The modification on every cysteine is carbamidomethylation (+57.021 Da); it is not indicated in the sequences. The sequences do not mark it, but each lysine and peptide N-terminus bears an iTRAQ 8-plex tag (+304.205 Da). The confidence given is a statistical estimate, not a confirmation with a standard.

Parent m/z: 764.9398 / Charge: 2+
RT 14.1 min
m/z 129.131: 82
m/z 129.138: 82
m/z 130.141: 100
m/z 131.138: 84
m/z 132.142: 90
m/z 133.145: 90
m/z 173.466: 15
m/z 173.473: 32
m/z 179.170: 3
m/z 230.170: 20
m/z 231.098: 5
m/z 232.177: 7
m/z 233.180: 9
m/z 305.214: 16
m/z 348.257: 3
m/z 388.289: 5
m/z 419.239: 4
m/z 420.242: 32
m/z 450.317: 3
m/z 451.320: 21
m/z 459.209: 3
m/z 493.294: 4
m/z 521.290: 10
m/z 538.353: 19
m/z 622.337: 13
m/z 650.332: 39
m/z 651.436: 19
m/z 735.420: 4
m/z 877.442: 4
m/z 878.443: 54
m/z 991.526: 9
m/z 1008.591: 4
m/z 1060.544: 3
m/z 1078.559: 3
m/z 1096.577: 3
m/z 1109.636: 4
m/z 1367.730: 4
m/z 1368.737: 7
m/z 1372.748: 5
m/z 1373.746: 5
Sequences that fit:
#1 DTEIDLSK, probability 99%
Calculated monoisotopic mass: 1527.8606 Da | Share of listed intensity explained: 27% | Order taken from the database: I4-D5
Assigned peaks:
305.214,cleaved tag
420.242,b1+
451.320,y1+
459.209,int(TEID)
493.294,a2+
521.290,b2+
538.353,y2+
622.337,a3+
650.332,b3+
651.436,y3+
878.443,b5+
991.526,b6+
1008.591,y6+
1060.544,b7-H2O+
1078.559,b7+
1109.636,y7+

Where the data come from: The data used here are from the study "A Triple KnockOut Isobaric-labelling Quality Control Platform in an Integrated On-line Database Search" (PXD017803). Organism(s): Saccharomyces cerevisiae. Enzymatic digestion was performed using trypsin. Fragment ions were generated by HCD.